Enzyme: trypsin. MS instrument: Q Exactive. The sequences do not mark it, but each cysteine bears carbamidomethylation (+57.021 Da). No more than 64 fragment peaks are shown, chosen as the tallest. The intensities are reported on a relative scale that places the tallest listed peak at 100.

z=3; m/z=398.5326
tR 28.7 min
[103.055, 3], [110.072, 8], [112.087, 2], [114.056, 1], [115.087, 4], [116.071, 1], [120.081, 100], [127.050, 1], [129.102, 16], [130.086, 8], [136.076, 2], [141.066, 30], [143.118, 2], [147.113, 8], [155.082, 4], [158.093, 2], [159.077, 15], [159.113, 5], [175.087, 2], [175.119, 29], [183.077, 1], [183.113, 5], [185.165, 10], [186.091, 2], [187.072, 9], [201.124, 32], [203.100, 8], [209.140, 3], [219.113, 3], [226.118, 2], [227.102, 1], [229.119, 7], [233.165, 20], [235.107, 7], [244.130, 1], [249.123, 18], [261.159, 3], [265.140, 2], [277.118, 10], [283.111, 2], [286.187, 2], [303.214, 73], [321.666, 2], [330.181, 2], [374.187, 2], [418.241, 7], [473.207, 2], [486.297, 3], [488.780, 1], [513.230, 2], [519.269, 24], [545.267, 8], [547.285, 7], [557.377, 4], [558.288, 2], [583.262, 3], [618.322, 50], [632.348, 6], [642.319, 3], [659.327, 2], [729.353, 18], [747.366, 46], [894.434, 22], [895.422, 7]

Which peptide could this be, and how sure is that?
ADLFEAEDKR
Reliability: confident, 99%

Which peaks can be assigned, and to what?
112.087 imm(R-NH3); 120.081 imm(F); 158.093 y1-NH3; 159.077 a2; 175.119 y1; 187.072 b2; 201.124 internal DL-CO; 229.119 internal DL; 233.165 internal LF-CO; 244.130 internal DK; 249.123 internal FE-CO; 261.159 internal LF; 265.140 y4-H2O²⁺; 277.118 internal FE; 286.187 y2-NH3; 303.214 y2; 374.187 y6²⁺; 418.241 y3; 547.285 y4; 618.322 y5; 729.353 y6-H2O; 747.366 y6; 894.434 y7

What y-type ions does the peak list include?
y1, y2, y3, y4, y5, y6 and y7.

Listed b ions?
b2.

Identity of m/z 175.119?
The m/z 175.119 peak is y1, meaning the last residue (R), charge 1+.